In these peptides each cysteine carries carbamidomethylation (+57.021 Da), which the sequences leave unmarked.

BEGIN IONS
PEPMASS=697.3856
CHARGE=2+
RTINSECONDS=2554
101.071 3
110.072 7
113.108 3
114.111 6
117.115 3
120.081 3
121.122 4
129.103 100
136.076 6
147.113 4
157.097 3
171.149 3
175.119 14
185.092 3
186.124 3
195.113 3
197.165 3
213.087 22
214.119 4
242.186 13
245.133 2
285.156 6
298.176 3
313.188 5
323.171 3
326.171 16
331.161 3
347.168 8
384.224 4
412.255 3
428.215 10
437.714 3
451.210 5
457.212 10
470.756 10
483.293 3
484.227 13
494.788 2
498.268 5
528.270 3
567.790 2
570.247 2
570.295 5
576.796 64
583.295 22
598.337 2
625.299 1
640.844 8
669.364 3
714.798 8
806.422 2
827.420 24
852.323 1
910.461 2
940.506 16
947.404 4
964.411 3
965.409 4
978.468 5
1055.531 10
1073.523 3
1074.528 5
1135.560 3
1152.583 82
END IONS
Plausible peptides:
  LKPDIMIVHGDR (high, 99%)
Modified residues: none | Calculated monoisotopic mass: 1392.7548 Da | Precursor mass error: +1.4 ppm | Intensity explained: 59% | Bond coverage: 9 of 11 | Taxon: Homo sapiens | Precursor neutral mass: 1392.757 Da
Assigned peaks: 175.119 is y(1); 347.168 is y(3); 484.227 is y(4); 583.295 is y(5); 827.420 is y(7); 940.506 is y(8); 470.756 is y(8)++; 1055.531 is y(9); 528.270 is y(9)++; 1152.583 is y(10); 576.796 is y(10)++; 640.844 is y(11)++; 242.186 is b(2); 1135.560 is y(10)-NH3; 567.790 is y(10)-H2O++; 185.092 is internal-PD-CO; 213.087 is internal-PD; 245.133 is internal-IM; 326.171 is internal-PDI; 457.212 is internal-PDIM; 570.295 is internal-PDIMI; 669.364 is internal-PDIMIV; 110.072 is Imm-H

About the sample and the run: Taxon: Homo sapiens. Conditions of this sample: material: kidney tissue; method: LC-MS/MS, Q Exactive HF. Proteins were cut into peptides with trypsin. Precursor fragmentation: HCD.